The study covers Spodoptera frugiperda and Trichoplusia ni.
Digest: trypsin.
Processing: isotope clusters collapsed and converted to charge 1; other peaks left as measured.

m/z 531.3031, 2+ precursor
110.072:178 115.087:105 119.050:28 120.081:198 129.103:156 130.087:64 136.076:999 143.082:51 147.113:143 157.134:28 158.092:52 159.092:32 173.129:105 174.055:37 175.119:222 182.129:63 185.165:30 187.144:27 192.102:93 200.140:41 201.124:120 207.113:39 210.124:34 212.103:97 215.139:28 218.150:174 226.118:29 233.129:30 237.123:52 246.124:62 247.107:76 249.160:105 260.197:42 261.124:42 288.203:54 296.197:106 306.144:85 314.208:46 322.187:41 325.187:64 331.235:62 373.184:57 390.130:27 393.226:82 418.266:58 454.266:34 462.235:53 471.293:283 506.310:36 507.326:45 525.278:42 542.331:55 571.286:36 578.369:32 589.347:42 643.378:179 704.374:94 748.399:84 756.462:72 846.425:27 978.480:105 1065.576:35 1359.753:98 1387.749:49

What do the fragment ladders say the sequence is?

Precursor record: m/z 531.3031 | charge 2+ | neutral mass 1060.592 Da.

y ions read from the C-terminal end; the starting point is water plus a proton (19.018):
y1 147.113: +128.095 = K
y2 260.197: +113.084 = L/I
y4 471.293: +211.096 = a gap that could be N + P
y5 542.331: +71.038 = A
y6 643.378: +101.047 = T
y7 756.462: +113.084 = L/I
Step from the final y ion to the whole peptide (MH+): 305.14 = a stretch that the mass alone does not identify

Series: b; read from: N-terminus; start: a proton (1.007):
b2 143.082: +142.075 = maybe A + A
b3 306.144: +163.062 = Y

Sequence with mass gaps: [gap 142.075]YLTA[gap 211.096]LK. Leu and Ile weigh the same, so both are written L.

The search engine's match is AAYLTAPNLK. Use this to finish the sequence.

AA accounts for the 142.075 gap (calc. 142.074).
PN accounts for the 211.096 gap (calc. 211.096).
Whole peptide: calculated 1060.592 Da, measured 1060.592.

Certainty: firm, 99%
Peak assignments:
a2	115.087
y1-H2O	129.103
y1-NH3	130.087
immonium Y	136.076
b2	143.082
y1	147.113
y2	260.197
b3	306.144
int PNL	325.187
y4-NH3	454.266
y4	471.293
y5	542.331
y6	643.378
y7	756.462